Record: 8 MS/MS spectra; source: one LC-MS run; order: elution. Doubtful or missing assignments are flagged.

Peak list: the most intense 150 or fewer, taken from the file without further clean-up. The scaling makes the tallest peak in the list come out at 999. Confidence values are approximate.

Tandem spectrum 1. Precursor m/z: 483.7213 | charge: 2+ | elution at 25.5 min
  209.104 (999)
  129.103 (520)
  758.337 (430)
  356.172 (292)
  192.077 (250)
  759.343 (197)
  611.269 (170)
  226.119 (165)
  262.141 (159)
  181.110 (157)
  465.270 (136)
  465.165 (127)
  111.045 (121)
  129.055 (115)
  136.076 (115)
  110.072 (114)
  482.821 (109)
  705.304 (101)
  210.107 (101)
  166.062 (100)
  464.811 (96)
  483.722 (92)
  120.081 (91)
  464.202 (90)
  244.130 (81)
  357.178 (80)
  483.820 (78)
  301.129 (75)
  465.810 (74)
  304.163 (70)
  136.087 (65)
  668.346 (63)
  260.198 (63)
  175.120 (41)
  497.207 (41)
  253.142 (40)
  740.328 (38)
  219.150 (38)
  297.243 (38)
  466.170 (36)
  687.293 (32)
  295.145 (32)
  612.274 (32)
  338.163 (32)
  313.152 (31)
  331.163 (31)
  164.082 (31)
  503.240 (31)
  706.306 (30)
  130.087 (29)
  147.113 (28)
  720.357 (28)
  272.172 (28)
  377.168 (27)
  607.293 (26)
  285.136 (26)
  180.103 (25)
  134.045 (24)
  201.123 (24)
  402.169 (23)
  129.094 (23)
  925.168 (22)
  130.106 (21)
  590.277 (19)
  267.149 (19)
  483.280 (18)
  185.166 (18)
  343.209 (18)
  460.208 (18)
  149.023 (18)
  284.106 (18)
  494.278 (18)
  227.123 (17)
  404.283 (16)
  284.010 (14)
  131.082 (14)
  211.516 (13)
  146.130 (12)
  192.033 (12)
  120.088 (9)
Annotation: [(134.045, "y1 +D"), (262.141, "y2 +K"), (377.168, "y3 +D"), (464.202, "y4 +S"), (611.269, "y5 +F"), (758.337, "y6 +F"), (209.104, "b2 +AH"), (356.172, "b3 +F"), (503.240, "b4 +F"), (590.277, "b5 +S"), (705.304, "b6 +D"), (244.130, "y2-H2O"), (740.328, "y6-H2O"), (338.163, "b3-H2O"), (687.293, "b6-H2O"), (181.110, "a2"), (483.722, "precursor++"), (267.149, "internal FF-CO"), (285.136, "internal HF"), (295.145, "internal FF"), (313.152, "internal SDK-H2O"), (331.163, "internal SDK"), (497.207, "internal FFSD"), (110.072, "imm H"), (120.081, "imm F"), (210.107, "b2 M+1"), (357.178, "b3 M+1"), (612.274, "y5 M+1"), (706.306, "b6 M+1"), (759.343, "y6 M+1")]
Sequence: AHFFSDKD
Estimated probability: 99%
Molecular formula: C44H59N11O14

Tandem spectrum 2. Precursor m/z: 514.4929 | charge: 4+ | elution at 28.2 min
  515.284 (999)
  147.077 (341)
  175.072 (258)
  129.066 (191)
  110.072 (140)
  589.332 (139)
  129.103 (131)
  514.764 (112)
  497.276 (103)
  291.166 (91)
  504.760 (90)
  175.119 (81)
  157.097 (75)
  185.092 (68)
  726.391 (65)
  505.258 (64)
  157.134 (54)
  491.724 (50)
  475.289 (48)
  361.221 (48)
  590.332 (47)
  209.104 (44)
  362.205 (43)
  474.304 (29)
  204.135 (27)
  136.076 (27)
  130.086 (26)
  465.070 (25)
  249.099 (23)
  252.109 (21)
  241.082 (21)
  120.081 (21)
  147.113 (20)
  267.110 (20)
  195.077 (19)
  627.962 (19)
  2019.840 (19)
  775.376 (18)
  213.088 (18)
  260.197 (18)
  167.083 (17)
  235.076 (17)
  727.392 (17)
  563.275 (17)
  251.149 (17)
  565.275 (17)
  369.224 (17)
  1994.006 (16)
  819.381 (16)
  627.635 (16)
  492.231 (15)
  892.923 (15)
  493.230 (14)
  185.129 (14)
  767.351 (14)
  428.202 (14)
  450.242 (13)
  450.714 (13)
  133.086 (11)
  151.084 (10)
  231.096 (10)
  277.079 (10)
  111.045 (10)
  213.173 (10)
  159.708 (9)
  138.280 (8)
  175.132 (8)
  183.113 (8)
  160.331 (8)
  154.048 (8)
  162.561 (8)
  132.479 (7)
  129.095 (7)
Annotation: [(147.113, "y1 +K"), (204.135, "y2 +G"), (291.166, "y3 +S"), (362.205, "y4 +A"), (475.289, "y5 +L"), (589.332, "y6 +N"), (726.391, "y7 +H"), (775.376, "y15++"), (627.635, "y18+++ +PSM(+15.99)"), (175.072, "b2 +SS"), (129.103, "y1-H2O"), (130.086, "y1-NH3"), (147.077, "a2"), (157.097, "internal SP-CO"), (157.134, "internal LA-CO"), (167.083, "internal SP-H2O"), (185.092, "internal SP"), (185.129, "internal LA"), (235.076, "internal SM(+15.99)"), (251.149, "internal IH"), (252.109, "internal HN"), (110.072, "imm H"), (590.332, "y6 M+1"), (727.392, "y7 M+1")]
Sequence: SSPSM(+15.99)SPSHGMNIHNLASGK
Estimated probability: 75%
Also possible: SSPSMSPSHGM(+15.99)NIHNLASGK (prob. 15%)
The peaks do not settle the modification site.
Organism: Homo sapiens

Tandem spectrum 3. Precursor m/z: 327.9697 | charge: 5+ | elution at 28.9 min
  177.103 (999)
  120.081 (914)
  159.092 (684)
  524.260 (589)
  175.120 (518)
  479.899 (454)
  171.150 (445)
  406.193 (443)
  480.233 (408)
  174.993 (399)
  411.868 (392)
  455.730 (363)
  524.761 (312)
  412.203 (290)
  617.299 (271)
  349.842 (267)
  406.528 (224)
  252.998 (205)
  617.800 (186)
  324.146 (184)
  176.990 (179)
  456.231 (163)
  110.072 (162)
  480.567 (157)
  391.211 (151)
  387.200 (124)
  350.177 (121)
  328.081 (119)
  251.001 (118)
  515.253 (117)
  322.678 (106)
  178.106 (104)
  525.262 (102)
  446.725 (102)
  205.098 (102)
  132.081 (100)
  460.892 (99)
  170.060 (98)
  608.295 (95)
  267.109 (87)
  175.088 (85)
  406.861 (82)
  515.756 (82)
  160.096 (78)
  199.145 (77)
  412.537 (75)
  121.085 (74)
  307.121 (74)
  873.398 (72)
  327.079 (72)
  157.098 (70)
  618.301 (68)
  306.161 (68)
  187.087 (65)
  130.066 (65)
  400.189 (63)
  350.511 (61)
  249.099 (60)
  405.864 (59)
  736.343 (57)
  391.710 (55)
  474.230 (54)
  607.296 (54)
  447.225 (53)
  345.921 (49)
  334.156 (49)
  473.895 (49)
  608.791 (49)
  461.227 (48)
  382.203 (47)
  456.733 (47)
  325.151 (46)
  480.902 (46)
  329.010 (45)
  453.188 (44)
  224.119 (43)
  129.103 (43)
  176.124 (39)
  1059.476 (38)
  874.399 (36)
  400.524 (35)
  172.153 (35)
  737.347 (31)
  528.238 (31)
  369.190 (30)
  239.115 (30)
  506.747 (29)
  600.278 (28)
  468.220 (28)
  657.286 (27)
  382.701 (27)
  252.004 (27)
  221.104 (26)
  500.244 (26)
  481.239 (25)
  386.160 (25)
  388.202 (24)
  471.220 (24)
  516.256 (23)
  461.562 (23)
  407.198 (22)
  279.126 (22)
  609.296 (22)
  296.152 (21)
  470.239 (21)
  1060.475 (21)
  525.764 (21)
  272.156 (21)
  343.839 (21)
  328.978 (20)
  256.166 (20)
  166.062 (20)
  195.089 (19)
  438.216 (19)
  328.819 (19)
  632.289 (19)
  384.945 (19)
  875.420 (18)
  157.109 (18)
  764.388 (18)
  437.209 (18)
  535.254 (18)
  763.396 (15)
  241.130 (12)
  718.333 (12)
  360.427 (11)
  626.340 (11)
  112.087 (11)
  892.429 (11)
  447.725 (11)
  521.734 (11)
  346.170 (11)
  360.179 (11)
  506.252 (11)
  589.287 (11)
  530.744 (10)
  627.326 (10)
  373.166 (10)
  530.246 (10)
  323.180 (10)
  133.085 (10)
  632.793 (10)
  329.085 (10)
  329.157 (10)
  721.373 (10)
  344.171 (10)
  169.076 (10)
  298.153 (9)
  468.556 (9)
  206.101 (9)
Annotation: [(175.120, "y1 +R"), (387.200, "y3 +PD"), (272.156, "y4++ +R"), (322.678, "y5++ +T"), (391.211, "y6++ +H"), (455.730, "y7++ +E"), (524.260, "y8++ +H"), (349.842, "y8+++"), (617.299, "y9++ +W"), (411.868, "y9+++"), (460.892, "y10+++ +F"), (479.899, "y11+++ +G"), (199.145, "b2 +VV"), (256.166, "b3 +G"), (157.109, "y1-H2O"), (369.190, "y3-H2O"), (626.340, "y5-H2O"), (627.326, "y5-NH3"), (763.396, "y6-H2O"), (764.388, "y6-NH3"), (382.203, "y6-H2O++"), (446.725, "y7-H2O++"), (515.253, "y8-H2O++"), (608.295, "y9-H2O++"), (171.150, "a2"), (129.103, "internal VG-CO"), (157.098, "internal VG"), (177.103, "internal GF-CO"), (205.098, "internal GF"), (221.104, "internal HT-H2O"), (239.115, "internal HT"), (249.099, "internal HE-H2O"), (267.109, "internal HE"), (296.152, "internal WH-CO"), (306.161, "internal FW-CO"), (324.146, "internal WH"), (334.156, "internal FW"), (453.188, "internal WHE"), (470.239, "internal TRPD"), (528.238, "internal GFWH"), (110.072, "imm H"), (112.087, "imm R-NH3"), (120.081, "imm F"), (159.092, "imm W"), (121.085, "imm F M+1"), (160.096, "imm W M+1"), (172.153, "a2 M+1"), (176.124, "y1 M+1"), (178.106, "internal GF-CO M+1"), (206.101, "internal GF M+1"), (323.180, "y5++ M+1"), (325.151, "internal WH M+1"), (350.177, "y8+++ M+1"), (350.511, "y8+++ M+2"), (382.701, "y6-H2O++ M+1"), (388.202, "y3 M+1"), (391.710, "y6++ M+1"), (412.203, "y9+++ M+1"), (412.537, "y9+++ M+2"), (447.225, "y7-H2O++ M+1"), (447.725, "y7-H2O++ M+2"), (456.231, "y7++ M+1"), (456.733, "y7++ M+2"), (461.227, "y10+++ M+1"), (461.562, "y10+++ M+2"), (480.233, "y11+++ M+1"), (480.567, "y11+++ M+2"), (480.902, "y11+++ M+3"), (515.756, "y8-H2O++ M+1"), (516.256, "y8-H2O++ M+2"), (524.761, "y8++ M+1"), (525.262, "y8++ M+2"), (525.764, "y8++ M+3"), (608.791, "y9-H2O++ M+1"), (609.296, "y9-H2O++ M+2"), (617.800, "y9++ M+1"), (618.301, "y9++ M+2")]
Sequence: VVGFWHEHTRPDR
Estimated probability: 99%
Molecular formula: C74H106N24O19

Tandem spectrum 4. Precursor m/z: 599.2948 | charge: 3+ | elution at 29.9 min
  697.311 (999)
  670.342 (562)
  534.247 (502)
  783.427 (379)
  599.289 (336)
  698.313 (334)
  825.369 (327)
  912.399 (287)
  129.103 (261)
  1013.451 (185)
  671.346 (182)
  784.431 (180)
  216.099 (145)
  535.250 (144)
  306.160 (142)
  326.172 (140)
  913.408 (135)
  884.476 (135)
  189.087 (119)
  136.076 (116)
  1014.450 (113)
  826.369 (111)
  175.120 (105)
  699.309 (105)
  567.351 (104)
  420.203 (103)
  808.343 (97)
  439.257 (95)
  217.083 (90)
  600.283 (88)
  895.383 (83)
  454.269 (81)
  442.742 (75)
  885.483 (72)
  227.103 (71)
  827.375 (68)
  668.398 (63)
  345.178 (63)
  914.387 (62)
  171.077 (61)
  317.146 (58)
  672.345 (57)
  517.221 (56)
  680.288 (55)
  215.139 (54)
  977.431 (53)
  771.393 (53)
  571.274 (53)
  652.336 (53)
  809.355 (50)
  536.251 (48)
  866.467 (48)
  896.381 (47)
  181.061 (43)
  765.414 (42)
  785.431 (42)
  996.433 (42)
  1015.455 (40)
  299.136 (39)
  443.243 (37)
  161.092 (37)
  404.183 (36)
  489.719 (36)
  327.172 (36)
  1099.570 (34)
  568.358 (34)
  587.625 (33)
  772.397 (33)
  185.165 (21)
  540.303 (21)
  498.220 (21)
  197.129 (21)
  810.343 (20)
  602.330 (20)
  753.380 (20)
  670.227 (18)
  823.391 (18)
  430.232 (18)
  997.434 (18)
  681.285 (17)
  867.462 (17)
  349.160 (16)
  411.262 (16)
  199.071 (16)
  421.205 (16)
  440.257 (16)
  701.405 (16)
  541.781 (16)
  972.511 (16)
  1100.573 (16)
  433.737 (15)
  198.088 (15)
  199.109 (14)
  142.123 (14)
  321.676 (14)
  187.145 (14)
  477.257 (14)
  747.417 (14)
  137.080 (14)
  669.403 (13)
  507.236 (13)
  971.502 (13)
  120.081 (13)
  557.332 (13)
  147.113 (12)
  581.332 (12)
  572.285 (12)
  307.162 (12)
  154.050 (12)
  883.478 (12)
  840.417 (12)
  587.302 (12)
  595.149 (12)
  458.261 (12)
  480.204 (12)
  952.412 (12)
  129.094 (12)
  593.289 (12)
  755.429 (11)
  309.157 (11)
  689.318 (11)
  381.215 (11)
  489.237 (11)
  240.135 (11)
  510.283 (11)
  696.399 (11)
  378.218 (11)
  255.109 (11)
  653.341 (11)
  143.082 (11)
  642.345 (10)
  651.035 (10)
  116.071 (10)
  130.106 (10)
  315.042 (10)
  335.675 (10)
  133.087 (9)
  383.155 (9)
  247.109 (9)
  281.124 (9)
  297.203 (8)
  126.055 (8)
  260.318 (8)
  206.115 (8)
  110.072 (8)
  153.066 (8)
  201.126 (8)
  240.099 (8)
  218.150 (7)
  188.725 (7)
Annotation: [(175.120, "y1 +R"), (306.160, "y2 +M"), (420.203, "y3 +N"), (534.247, "y4 +N"), (697.311, "y5 +Y"), (349.160, "y5++"), (825.369, "y6 +Q"), (912.399, "y7 +S"), (1013.451, "y8 +T"), (217.083, "b2 +SE"), (345.178, "b3 +K"), (571.274, "b5 +PE"), (670.342, "b6 +V"), (335.675, "b6++"), (783.427, "b7 +I"), (884.476, "b8 +T"), (442.742, "b8++"), (971.502, "b9 +S"), (1099.570, "b10 +Q"), (517.221, "y4-NH3"), (680.288, "y5-NH3"), (808.343, "y6-NH3"), (895.383, "y7-NH3"), (996.433, "y8-NH3"), (498.220, "y8-H2O++"), (199.071, "b2-H2O"), (652.336, "b6-H2O"), (765.414, "b7-H2O"), (866.467, "b8-H2O"), (433.737, "b8-H2O++"), (477.257, "b9-H2O++"), (189.087, "a2"), (642.345, "a6"), (755.429, "a7"), (593.289, "precursor-H2O+++"), (187.145, "internal IT-CO"), (197.129, "internal IT-H2O"), (198.088, "internal SQ-H2O"), (199.109, "internal PE-CO"), (215.139, "internal IT"), (216.099, "internal SQ"), (227.103, "internal PE"), (299.136, "internal TSQ-H2O"), (317.146, "internal TSQ"), (326.172, "internal PEV"), (430.232, "internal ITSQ"), (439.257, "internal PEVI"), (454.269, "internal KPEV"), (540.303, "internal PEVIT"), (136.076, "imm Y"), (137.080, "imm Y M+1"), (307.162, "y2 M+1"), (327.172, "internal PEV M+1"), (421.205, "y3 M+1"), (440.257, "internal PEVI M+1"), (443.243, "b8++ M+1"), (535.250, "y4 M+1"), (536.251, "y4 M+2"), (653.341, "b6-H2O M+1"), (671.346, "b6 M+1"), (672.345, "b6 M+2"), (681.285, "y5-NH3 M+1"), (698.313, "y5 M+1"), (784.431, "b7 M+1"), (785.431, "b7 M+2"), (826.369, "y6 M+1"), (827.375, "y6 M+2"), (885.483, "b8 M+1"), (896.381, "y7-NH3 M+1"), (913.408, "y7 M+1"), (997.434, "y8-NH3 M+1"), (1014.450, "y8 M+1"), (1015.455, "y8 M+2"), (1100.573, "b10 M+1")]
Sequence: SEKPEVITSQYNNMR
Estimated probability: 99%
Molecular formula: C75H122N22O27S
Organism: Homo sapiens

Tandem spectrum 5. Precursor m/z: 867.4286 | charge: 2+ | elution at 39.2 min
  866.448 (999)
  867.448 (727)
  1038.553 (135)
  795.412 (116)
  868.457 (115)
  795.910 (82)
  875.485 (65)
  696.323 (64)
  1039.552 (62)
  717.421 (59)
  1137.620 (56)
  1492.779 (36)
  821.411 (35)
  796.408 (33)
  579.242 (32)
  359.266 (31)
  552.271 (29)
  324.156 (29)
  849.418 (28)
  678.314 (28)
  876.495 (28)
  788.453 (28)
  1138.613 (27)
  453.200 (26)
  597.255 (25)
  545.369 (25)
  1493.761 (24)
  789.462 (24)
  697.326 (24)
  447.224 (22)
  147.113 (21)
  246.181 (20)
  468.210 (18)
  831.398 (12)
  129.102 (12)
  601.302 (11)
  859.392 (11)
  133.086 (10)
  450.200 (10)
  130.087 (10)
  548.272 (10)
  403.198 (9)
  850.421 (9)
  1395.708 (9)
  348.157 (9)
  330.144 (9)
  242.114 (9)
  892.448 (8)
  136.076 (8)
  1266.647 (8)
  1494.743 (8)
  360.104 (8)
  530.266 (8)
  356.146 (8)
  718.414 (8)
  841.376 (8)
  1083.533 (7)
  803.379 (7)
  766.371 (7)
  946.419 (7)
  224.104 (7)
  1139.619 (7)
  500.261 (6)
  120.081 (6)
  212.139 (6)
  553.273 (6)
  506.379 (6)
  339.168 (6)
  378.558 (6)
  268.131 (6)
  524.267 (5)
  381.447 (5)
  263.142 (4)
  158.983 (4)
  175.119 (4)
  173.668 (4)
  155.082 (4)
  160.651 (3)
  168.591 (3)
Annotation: [(147.113, "y1 +K"), (246.181, "y2 +V"), (359.266, "y3 +L"), (545.369, "y5 +SV"), (717.421, "y7 +GD"), (788.453, "y8 +A"), (875.485, "y9 +S"), (1038.553, "y10 +Y"), (1137.620, "y11 +V"), (1266.647, "y12 +E"), (1395.708, "y13 +E"), (1492.779, "y14 +P"), (795.412, "y15++ +P"), (242.114, "b3 +SGP"), (339.168, "b4 +P"), (468.210, "b5 +E"), (597.255, "b6 +E"), (696.323, "b7 +V"), (859.392, "b8 +Y"), (946.419, "b9 +S"), (129.102, "y1-H2O"), (130.087, "y1-NH3"), (224.104, "b3-H2O"), (450.200, "b5-H2O"), (579.242, "b6-H2O"), (678.314, "b7-H2O"), (841.376, "b8-H2O"), (155.082, "internal GP"), (263.142, "internal VY"), (324.156, "internal PPE"), (356.146, "internal PEE"), (453.200, "internal PPEE"), (552.271, "internal PPEEV"), (136.076, "imm Y"), (553.273, "internal PPEEV M+1"), (697.326, "b7 M+1"), (789.462, "y8 M+1"), (795.910, "y15++ M+1"), (796.408, "y15++ M+2"), (876.495, "y9 M+1"), (1039.552, "y10 M+1")]
Sequence: SGPPEEVYSAGDSVLVK
Estimated probability: 90%
Molecular formula: C76H120N18O28
Organism: Homo sapiens

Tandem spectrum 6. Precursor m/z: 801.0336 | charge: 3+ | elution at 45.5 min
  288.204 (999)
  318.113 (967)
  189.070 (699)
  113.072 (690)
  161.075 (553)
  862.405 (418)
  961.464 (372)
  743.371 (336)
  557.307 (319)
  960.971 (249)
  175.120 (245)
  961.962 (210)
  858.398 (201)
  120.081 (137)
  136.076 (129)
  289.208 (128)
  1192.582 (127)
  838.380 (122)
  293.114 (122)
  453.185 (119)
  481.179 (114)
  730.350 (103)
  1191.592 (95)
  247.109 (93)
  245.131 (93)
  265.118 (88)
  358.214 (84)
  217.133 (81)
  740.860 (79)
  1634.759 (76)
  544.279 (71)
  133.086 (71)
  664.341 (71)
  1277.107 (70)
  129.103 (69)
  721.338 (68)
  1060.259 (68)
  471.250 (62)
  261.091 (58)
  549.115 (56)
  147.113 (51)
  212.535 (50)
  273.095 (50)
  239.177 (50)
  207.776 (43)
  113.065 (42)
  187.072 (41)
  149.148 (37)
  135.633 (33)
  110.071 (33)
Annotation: [(175.120, "y1 +R"), (288.204, "y2 +L"), (557.307, "y5 +PGD"), (743.371, "y7 +GE"), (858.398, "y8 +D"), (1191.592, "y11 +PHV"), (960.971, "y18++"), (189.070, "b2 +GM"), (318.113, "b3 +E"), (481.179, "b4 +Y"), (838.380, "b7 +PFI"), (161.075, "a2"), (453.185, "a4"), (187.072, "internal GE"), (217.133, "internal PF-CO"), (245.131, "internal PF"), (261.091, "internal ME"), (265.118, "internal EY-CO"), (293.114, "internal EY"), (358.214, "internal PFI"), (544.279, "internal PFIGE"), (110.071, "imm H"), (120.081, "imm F"), (136.076, "imm Y"), (289.208, "y2 M+1")]
Sequence: GMEYPFIGEGEPHVDGEPGDLR
Estimated probability: 90%
Molecular formula: C105H153N27O36S
Organism: Homo sapiens

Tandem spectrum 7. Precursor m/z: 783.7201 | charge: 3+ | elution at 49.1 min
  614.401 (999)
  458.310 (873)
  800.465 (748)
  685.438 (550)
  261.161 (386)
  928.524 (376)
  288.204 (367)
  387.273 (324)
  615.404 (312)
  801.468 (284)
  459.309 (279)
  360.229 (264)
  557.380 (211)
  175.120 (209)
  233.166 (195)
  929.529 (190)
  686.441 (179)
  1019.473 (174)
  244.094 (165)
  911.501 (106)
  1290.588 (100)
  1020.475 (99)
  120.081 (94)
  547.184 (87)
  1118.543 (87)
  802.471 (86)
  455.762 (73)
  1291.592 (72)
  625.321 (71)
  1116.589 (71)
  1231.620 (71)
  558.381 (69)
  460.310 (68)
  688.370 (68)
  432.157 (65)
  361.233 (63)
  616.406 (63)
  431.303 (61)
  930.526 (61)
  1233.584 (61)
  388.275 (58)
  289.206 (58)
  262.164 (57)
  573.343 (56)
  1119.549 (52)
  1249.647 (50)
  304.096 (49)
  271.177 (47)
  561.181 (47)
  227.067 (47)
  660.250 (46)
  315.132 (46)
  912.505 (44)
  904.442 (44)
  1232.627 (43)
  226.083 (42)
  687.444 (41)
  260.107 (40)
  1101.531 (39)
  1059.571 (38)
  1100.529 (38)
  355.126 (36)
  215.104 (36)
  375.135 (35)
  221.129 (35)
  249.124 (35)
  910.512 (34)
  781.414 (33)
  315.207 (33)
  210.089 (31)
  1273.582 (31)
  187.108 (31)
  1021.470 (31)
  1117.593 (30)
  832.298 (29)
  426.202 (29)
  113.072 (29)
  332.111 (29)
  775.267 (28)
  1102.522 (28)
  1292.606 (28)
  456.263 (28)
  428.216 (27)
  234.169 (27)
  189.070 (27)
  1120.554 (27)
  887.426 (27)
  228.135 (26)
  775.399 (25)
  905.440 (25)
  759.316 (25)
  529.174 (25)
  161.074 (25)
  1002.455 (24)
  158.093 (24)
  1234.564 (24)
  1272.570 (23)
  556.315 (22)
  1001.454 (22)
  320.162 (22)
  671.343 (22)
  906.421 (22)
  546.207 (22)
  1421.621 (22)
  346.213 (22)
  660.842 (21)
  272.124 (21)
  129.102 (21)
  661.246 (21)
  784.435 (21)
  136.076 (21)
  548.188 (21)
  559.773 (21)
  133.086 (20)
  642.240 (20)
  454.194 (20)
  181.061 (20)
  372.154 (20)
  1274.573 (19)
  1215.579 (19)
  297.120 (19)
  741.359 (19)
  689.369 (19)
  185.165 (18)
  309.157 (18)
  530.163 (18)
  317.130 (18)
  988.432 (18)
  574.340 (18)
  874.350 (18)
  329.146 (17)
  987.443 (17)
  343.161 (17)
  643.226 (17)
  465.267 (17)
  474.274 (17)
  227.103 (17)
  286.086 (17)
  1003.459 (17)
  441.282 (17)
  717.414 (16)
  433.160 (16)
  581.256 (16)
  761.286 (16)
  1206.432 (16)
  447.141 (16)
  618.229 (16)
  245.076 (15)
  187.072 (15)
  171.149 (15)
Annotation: [(175.120, "y1 +R"), (288.204, "y2 +L"), (387.273, "y3 +V"), (458.310, "y4 +A"), (557.380, "y5 +V"), (614.401, "y6 +G"), (685.438, "y7 +A"), (800.465, "y8 +D"), (928.524, "y9 +Q"), (1059.571, "y10 +M"), (1116.589, "y11 +G"), (1231.620, "y12 +D"), (261.161, "b2 +IF"), (360.229, "b3 +V"), (573.343, "b5 +VN"), (688.370, "b6 +D"), (775.399, "b7 +S"), (904.442, "b8 +E"), (1019.473, "b9 +D"), (1118.543, "b10 +V"), (1290.588, "b12 +DG"), (1421.621, "b13 +M"), (158.093, "y1-NH3"), (271.177, "y2-NH3"), (910.512, "y9-H2O"), (911.501, "y9-NH3"), (455.762, "y9-H2O++"), (556.315, "b5-NH3"), (671.343, "b6-NH3"), (887.426, "b8-NH3"), (1001.454, "b9-H2O"), (1100.529, "b10-H2O"), (1272.570, "b12-H2O"), (233.166, "a2"), (161.074, "internal GM-CO"), (187.072, "internal DA"), (187.108, "internal DV-CO"), (189.070, "internal GM"), (215.104, "internal DV"), (227.067, "internal ED-H2O"), (228.135, "internal AGV"), (244.094, "internal QD"), (245.076, "internal ED"), (260.107, "internal MQ"), (272.124, "internal VDG"), (304.096, "internal DGM"), (315.132, "internal QDA"), (317.130, "internal GMQ"), (329.146, "internal VND"), (332.111, "internal DSE"), (343.161, "internal DAGV"), (346.213, "internal FVV"), (372.154, "internal QDAG"), (375.135, "internal MQD"), (428.216, "internal VVND"), (432.157, "internal DGMQ"), (120.081, "imm F"), (234.169, "a2 M+1"), (262.164, "b2 M+1"), (289.206, "y2 M+1"), (361.233, "b3 M+1"), (388.275, "y3 M+1"), (433.160, "internal DGMQ M+1"), (456.263, "y9-H2O++ M+1"), (459.309, "y4 M+1"), (460.310, "y4 M+2"), (558.381, "y5 M+1"), (615.404, "y6 M+1"), (616.406, "y6 M+2"), (686.441, "y7 M+1"), (687.444, "y7 M+2"), (689.369, "b6 M+1"), (801.468, "y8 M+1"), (802.471, "y8 M+2"), (905.440, "b8 M+1"), (912.505, "y9-NH3 M+1"), (929.529, "y9 M+1"), (930.526, "y9 M+2"), (1002.455, "b9-H2O M+1"), (1003.459, "b9-H2O M+2"), (1020.475, "b9 M+1"), (1021.470, "b9 M+2"), (1101.531, "b10-H2O M+1"), (1117.593, "y11 M+1"), (1119.549, "b10 M+1"), (1120.554, "b10 M+2"), (1232.627, "y12 M+1"), (1273.582, "b12-H2O M+1"), (1291.592, "b12 M+1")]
Sequence: IFVVNDSEDVDGMQDAGVAVLR
Estimated probability: 99%
Molecular formula: C100H161N27O36S
Organism: Homo sapiens

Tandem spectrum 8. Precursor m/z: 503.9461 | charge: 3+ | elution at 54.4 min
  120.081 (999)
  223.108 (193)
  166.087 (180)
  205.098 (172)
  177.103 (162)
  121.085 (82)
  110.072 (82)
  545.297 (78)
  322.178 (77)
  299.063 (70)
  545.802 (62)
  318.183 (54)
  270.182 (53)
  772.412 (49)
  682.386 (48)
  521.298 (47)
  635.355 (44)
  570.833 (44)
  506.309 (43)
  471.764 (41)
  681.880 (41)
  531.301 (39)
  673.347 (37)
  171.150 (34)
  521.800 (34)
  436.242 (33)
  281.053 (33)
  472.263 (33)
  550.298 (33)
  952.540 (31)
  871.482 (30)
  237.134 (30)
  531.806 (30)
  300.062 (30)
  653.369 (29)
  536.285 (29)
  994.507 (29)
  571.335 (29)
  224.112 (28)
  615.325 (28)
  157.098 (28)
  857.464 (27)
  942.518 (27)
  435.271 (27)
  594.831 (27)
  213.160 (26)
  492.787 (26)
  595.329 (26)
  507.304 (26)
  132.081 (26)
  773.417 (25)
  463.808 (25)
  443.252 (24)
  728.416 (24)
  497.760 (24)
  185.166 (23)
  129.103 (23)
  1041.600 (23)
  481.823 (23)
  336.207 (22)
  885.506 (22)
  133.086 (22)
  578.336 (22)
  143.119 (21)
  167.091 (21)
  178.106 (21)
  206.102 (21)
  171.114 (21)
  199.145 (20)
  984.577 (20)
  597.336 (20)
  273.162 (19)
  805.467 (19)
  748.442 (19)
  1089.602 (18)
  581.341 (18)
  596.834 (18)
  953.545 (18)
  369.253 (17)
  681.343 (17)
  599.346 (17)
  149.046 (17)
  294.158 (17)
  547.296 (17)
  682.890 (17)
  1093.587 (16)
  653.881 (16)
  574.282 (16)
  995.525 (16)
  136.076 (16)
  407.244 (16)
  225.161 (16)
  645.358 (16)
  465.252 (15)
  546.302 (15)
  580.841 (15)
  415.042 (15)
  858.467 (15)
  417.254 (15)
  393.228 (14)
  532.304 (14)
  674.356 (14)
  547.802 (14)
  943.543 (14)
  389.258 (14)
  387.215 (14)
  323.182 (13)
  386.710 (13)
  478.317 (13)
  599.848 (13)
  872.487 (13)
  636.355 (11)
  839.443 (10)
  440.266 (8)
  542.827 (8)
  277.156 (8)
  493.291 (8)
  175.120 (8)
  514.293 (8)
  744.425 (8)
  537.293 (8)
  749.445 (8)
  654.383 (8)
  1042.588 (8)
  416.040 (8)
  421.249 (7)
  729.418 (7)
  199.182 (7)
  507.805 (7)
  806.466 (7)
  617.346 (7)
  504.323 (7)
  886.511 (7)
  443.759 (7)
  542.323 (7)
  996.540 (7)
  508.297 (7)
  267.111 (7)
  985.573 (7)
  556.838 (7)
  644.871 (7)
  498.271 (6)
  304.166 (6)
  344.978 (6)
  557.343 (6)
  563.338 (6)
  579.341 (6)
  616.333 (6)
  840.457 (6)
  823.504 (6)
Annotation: [(166.087, "y1 +F"), (223.108, "y2 +G"), (322.178, "y3 +V"), (421.249, "y4 +V"), (615.325, "y6 +GH"), (728.416, "y7 +L"), (857.464, "y8 +E"), (994.507, "y9 +H"), (497.760, "y9++"), (1093.587, "y10 +V"), (547.296, "y10++"), (596.834, "y11++ +V"), (681.880, "y13++ +GI"), (205.098, "b2 +FG"), (318.183, "b3 +I"), (417.254, "b4 +V"), (653.369, "b6 +VH"), (952.540, "b9 +ELG"), (1089.602, "b10 +H"), (545.297, "b10++"), (594.831, "b11++ +V"), (304.166, "y3-H2O"), (839.443, "y8-H2O"), (635.355, "b6-H2O"), (536.285, "b10-H2O++"), (177.103, "a2"), (389.258, "a4"), (498.271, "precursor-NH3+++"), (129.103, "internal VG-CO"), (143.119, "internal GI-CO"), (157.098, "internal VG"), (171.114, "internal GI"), (171.150, "internal VV-CO"), (185.166, "internal IV-CO"), (199.145, "internal VV"), (213.160, "internal IV"), (237.134, "internal VH"), (267.111, "internal HE"), (270.182, "internal GIV"), (294.158, "internal GHV"), (336.207, "internal VVH"), (369.253, "internal GIVV"), (393.228, "internal GHVV"), (407.244, "internal LGHV"), (110.072, "imm H"), (120.081, "imm F"), (121.085, "imm F M+1"), (167.091, "y1 M+1"), (178.106, "a2 M+1"), (206.102, "b2 M+1"), (224.112, "y2 M+1"), (323.182, "y3 M+1"), (545.802, "b10++ M+1"), (546.302, "b10++ M+2"), (547.802, "y10++ M+1"), (595.329, "b11++ M+1"), (597.336, "y11++ M+1"), (616.333, "y6 M+1"), (636.355, "b6-H2O M+1"), (682.386, "y13++ M+1"), (682.890, "y13++ M+2"), (729.418, "y7 M+1"), (858.467, "y8 M+1"), (953.545, "b9 M+1")]
Sequence: FGIVVHELGHVVGF
Estimated probability: 99%
Molecular formula: C73H108N18O17
Organism: Homo sapiens

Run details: This sample is of Homo sapiens origin. Fragmentation was done with HCD.